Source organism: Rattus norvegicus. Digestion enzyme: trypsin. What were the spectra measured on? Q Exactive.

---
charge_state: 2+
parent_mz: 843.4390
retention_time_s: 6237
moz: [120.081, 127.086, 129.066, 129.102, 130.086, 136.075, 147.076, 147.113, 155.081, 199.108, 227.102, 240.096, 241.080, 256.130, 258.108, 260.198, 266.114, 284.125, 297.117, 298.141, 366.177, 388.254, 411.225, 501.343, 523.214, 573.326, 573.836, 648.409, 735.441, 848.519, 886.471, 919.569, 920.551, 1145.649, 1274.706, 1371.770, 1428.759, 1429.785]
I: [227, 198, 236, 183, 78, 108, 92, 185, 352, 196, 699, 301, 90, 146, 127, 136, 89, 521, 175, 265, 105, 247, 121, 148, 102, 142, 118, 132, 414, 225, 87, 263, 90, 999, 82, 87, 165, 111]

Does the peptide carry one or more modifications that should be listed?
No, there is none to report.

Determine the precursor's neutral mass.
1684.863 Da, obtained as 2 × (m/z − 1.00728).

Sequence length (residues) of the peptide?
The peptide has 16 residues.

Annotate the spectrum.
Imm-F = 120.081, internal GP-CO = 127.086, internal GA = 129.066, y1-H2O = 129.102, y1-NH3 = 130.086, y1 = 147.113, internal GP = 155.081, internal PE-CO = 199.108, internal PE = 227.102, b2-H2O = 240.096, b2-NH3 = 241.080, b2 = 258.108, y2 = 260.198, internal GPE-H2O = 266.114, internal GPE = 284.125, b3-H2O = 297.117, internal PEA = 298.141, y4 = 388.254, internal PEAI = 411.225, y5 = 501.343, b5-H2O = 523.214, y11^2 = 573.326, y6 = 648.409, y7 = 735.441, y8 = 848.519, y9 = 919.569, y11 = 1145.649, y12 = 1274.706, y13 = 1371.770, y14 = 1428.759

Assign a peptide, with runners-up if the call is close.
EQGPEPEAISFLGALK
Confidence in the match: 0.99

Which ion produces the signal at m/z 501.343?
The ion at m/z 501.343 is y5, corresponding to the last 5 residues (LGALK), charge 1+.